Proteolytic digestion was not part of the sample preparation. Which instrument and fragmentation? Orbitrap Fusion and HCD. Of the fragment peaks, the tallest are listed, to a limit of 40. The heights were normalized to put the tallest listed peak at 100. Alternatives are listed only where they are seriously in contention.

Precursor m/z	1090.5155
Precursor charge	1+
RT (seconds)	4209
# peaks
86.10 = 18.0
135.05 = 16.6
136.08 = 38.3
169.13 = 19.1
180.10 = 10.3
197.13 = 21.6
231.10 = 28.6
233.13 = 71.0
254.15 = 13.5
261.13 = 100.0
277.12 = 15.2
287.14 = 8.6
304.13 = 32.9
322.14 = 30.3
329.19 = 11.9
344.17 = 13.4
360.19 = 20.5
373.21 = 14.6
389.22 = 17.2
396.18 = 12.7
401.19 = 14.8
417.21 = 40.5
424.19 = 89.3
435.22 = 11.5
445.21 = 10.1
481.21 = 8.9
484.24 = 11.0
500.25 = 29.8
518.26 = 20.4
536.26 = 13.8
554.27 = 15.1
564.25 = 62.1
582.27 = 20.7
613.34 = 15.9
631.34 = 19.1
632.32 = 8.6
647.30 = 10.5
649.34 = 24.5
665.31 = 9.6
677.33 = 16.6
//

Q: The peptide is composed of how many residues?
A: Peptide length = 9 residues.

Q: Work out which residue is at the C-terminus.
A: Phenylalanine, F.

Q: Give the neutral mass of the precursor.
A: 1089.508 Da, from (m/z − 1.00728) × 1.

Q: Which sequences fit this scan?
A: M[+15.9949]LYGTITEF - firm

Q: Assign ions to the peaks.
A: [(86.10, "imm(L/I)"), (136.08, "imm(Y)"), (197.13, "b2-64"), (231.10, "internal TE"), (233.13, "a2"), (261.13, "b2"), (277.12, "y2-18"), (304.13, "internal YGT-18"), (322.14, "internal YGT"), (360.19, "b3-64"), (373.21, "internal GTIT"), (417.21, "b4-64"), (424.19, "b3"), (435.22, "internal LYGT"), (481.21, "b4"), (518.26, "b5-64"), (554.27, "a5"), (564.25, "b5-18"), (582.27, "b5"), (677.33, "b6-18")]

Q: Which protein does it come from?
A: MOB kinase activator 1A (MOB1A, Q9H8S9), residues 70 to 78.

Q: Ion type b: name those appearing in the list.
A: b2, b3, b4 and b5.

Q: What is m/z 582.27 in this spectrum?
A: The annotation at m/z 582.27 is b5, which stands for the first 5 residues (MLYGT), charge 1+.

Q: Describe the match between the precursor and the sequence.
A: The expected m/z is 1090.5125, making the error +2.7 ppm.